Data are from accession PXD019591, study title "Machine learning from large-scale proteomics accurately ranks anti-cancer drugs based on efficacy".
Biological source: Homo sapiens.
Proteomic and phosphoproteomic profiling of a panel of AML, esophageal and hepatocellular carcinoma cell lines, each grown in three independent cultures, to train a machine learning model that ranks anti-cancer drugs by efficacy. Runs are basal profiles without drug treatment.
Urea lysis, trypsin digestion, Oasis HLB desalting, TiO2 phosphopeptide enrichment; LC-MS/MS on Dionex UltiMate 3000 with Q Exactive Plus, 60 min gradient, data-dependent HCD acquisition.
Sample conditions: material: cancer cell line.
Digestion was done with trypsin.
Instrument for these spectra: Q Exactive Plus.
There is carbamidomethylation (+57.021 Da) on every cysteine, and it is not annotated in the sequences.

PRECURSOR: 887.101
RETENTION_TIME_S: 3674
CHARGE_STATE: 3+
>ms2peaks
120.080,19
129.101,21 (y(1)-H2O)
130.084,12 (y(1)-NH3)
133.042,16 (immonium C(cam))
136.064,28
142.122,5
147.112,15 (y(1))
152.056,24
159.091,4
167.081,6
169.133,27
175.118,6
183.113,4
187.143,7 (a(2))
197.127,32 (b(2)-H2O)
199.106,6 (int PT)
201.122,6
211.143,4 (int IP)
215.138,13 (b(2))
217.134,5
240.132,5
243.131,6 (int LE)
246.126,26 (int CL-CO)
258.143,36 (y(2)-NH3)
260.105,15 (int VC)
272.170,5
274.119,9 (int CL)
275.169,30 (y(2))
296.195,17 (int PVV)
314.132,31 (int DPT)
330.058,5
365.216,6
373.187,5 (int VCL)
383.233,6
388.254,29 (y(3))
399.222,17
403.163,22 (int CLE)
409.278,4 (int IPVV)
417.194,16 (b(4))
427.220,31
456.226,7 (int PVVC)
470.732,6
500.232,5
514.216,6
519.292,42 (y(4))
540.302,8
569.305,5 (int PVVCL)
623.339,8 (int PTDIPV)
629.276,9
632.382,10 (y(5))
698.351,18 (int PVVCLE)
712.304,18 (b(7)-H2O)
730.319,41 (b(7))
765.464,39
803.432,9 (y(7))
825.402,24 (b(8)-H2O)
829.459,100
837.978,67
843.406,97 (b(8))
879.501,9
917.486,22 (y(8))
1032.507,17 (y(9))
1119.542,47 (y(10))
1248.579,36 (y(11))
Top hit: LTSDPTDIPVVCLESDNGNIMIQK - confident
Chemical formula: C112H187N29O41S2
Monoisotopic mass: 2658.2881 Da
Protein match: Ragulator complex protein LAMTOR5 (LAMTOR5, O43504)
Precursor neutral mass: 2658.281 Da
Residues the ladder does not order: L1-T2, S3-D4, P5-D7, P9-L13, G18-N19